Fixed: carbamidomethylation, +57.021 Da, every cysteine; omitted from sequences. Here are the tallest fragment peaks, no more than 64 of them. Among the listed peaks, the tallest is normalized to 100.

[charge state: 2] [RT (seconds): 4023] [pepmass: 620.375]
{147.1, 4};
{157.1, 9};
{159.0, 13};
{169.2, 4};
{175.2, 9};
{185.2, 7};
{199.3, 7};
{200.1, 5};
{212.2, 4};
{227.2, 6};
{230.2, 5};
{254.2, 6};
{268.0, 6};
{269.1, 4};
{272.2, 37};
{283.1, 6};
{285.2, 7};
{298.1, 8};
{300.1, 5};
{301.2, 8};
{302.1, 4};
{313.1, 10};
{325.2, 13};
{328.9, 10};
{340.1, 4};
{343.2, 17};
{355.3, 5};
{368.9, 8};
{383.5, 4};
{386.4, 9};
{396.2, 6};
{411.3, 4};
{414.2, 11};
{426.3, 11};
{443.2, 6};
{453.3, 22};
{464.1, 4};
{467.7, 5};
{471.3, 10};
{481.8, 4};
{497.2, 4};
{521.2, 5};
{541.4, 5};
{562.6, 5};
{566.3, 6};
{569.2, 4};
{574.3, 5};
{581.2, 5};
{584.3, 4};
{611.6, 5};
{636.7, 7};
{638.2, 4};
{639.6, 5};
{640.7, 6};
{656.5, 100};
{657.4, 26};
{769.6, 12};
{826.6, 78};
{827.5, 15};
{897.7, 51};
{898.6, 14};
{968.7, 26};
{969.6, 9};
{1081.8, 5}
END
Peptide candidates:
1. SALAAGLPVLATR, probability 99%
Modifications: none
Explained intensity: 69%
Bonds covered: 7 of 12
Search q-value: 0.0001
Residues whose order the peaks leave open: S1-A2, P8-T12
Assignments:
- 157.1: y1-18
- 159.0: b2
- 175.2: y1
- 254.2: b3-18
- 272.2: b3
- 325.2: b4-18
- 328.9: y6^2+
- 343.2: b4
- 386.4: a5
- 414.2: b5
- 453.3: b6-18
- 471.3: b6
- 584.3: b7
- 611.6: p-18^2+
- 656.5: y6
- 657.4: y6 M+1
- 769.6: y7
- 826.6: y8
- 827.5: y8 M+1
- 897.7: y9
- 898.6: y9 M+1
- 968.7: y10
- 969.6: y10 M+1
- 1081.8: y11

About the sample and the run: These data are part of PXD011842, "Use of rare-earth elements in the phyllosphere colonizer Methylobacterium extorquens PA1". The specimen is from Methylorubrum extorquens PA1. The sample: strain: PA1; material: bacterial cells. The protease used was trypsin. Instrument = Orbitrap Fusion; fragmentation = HCD. MS2 resolution: low (0.5 m/z tolerance).